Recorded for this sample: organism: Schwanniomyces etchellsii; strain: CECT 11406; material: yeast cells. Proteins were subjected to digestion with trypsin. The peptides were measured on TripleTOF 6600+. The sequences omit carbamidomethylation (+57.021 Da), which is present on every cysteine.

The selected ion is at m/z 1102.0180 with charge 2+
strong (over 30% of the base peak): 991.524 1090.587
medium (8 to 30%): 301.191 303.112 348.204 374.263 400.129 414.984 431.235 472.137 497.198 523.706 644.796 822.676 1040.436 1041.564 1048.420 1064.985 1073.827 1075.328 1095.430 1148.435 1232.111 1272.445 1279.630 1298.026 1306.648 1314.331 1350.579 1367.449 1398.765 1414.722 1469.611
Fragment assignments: 991.524 y9, 1090.587 y10, 1306.648 y12, 303.112 b3, 1095.430 b9-H2O
Possible sequences:
1) ACAWFNFESVPAGDYVTIR [60%]